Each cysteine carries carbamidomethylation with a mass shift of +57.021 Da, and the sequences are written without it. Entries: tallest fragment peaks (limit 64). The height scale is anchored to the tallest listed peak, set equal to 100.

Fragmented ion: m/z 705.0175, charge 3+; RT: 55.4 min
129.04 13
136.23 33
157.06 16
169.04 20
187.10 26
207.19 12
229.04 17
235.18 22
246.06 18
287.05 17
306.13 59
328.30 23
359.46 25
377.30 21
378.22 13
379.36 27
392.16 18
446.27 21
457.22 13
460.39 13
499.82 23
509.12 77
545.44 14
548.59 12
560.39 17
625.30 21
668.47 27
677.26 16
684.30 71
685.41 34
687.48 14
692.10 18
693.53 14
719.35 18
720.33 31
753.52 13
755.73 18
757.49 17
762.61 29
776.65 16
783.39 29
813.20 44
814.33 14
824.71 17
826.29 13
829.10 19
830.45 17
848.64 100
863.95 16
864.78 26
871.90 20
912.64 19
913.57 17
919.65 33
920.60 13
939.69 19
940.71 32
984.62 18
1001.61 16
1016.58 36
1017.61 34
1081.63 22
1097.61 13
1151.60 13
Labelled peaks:
- 359.46: y3
- 457.22: b8^2
- 460.39: y8^2
- 509.12: y9^2
- 684.30: b6
- 685.41: b6 iso1
- 719.35: y6
- 783.39: b7
- 830.45: y7-H2O
- 848.64: y7
- 912.64: b8
- 919.65: y8
- 920.60: y8 iso1
- 1016.58: y9
- 1097.61: b10
Interpretation: DRAEIVVEANPAECEALAR
Estimated confidence: 0.99
Formula: C87H145N27O32S; Mass error: +1.8 ppm; Explained intensity: 33%; Bonds covered: 8 of 18; Precursor neutral mass: 2112.031 Da

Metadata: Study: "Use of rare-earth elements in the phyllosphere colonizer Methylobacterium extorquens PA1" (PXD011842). Taxon: Methylorubrum extorquens PA1. Protease: trypsin. Mass spectrometer: Orbitrap Fusion. Fragmentation method: HCD. The fragment scans are low resolution (about ±0.5 m/z).